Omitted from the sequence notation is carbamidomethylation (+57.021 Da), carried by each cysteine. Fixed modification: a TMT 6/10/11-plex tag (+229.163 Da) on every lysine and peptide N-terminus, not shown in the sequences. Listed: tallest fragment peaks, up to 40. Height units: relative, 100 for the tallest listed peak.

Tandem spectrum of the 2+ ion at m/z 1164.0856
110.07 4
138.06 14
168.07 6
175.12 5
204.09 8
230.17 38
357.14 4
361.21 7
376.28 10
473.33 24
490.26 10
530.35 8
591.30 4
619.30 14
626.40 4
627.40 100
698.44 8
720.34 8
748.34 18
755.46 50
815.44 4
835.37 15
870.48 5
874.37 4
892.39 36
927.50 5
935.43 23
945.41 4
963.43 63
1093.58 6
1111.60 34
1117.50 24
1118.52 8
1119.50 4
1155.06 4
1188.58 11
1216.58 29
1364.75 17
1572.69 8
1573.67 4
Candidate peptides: {"MEEESGAPGVPSGN[+0.9840]GAPGPK": "near certain"}
PTMs: deamidation on N14
Elemental formula: C93[13C]8H161N23[15N]2O35S
Theoretical neutral mass: 2326.1517 Da
Error: +2.1 ppm
Share of listed intensity explained: 88%
Source protein: Heterogeneous nuclear ribonucleoprotein M (HNRNPM, P52272)
Residues: 18-37
Taxon: Homo sapiens
Order not shown by the fragments: P8-G9, P11-G13
Peak identities:
y4 627.40
b7 963.43
y6 755.46
tag ion 230.17
b6 892.39
y10 1111.60
b10 1216.58
b9 1117.50
y2 473.33
a7 935.43
b4 748.34
y13 1364.75
b5 835.37
b3 619.30
a10 1188.58
b2 490.26
y1 376.28
a4 720.34
b14 1572.69
y3 530.35
y5 698.44
b1 361.21
y10-H2O 1093.58
y7 870.48
b6-H2O 874.37
int PSGN[+0.9840] 357.14
a3 591.30

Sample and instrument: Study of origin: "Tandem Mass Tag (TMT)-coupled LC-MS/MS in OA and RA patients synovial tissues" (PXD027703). Organism(s): Homo sapiens. Conditions of this sample: run type: fraction series; material: synovial tissue; mixed groups: rheumatoid arthritis pools and osteoarthritis pools; extract: high pH reversed-phase peptide fraction. enzyme=trypsin. The fragmentation method was HCD, and the measurements were made on Q Exactive.